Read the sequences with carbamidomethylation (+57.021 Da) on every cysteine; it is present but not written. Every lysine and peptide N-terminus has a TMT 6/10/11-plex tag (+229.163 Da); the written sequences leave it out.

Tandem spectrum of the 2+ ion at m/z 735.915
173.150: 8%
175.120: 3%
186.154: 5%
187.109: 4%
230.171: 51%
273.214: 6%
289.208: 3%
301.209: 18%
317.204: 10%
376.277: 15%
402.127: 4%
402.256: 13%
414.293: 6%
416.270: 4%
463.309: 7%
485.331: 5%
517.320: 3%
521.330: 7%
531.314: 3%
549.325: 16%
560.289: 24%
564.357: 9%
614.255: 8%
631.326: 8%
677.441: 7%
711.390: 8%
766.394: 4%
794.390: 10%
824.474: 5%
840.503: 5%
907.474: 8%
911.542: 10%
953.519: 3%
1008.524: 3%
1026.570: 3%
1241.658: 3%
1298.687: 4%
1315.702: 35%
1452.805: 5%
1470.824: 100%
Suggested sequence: SQDAYLTSK
Est. probability: 99%
Molecular formula: C59[13C]8H109N13[15N]2O21
Theoretical neutral mass: 1469.8132 Da
Share of listed intensity explained: 61%
Bonds covered: 8 of 8
From protein: BON domain-containing protein (H16_A3577, Q0K5T6)
Protein positions: 146-154
Organism: Cupriavidus necator
Annotated peaks: [(1470.82, "parent"), (230.17, "tag ion"), (560.29, "b3"), (376.28, "y1"), (794.39, "b5"), (911.54, "y6"), (317.20, "b1"), (564.36, "y3"), (907.47, "b6"), (631.33, "b4"), (677.44, "y4"), (463.31, "y2"), (840.50, "y5"), (766.39, "a5"), (1008.52, "b7"), (289.21, "a1"), (1026.57, "y7")]

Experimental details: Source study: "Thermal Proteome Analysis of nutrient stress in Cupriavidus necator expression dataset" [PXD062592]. This sample is of Cupriavidus necator H16 origin. Conditions of this sample: strain: H16; material: cells. Peptides were generated by digestion with trypsin. The instrument used was Q Exactive. Multiply charged fragments may be listed at their singly charged m/z, since the data were charge-deconvoluted.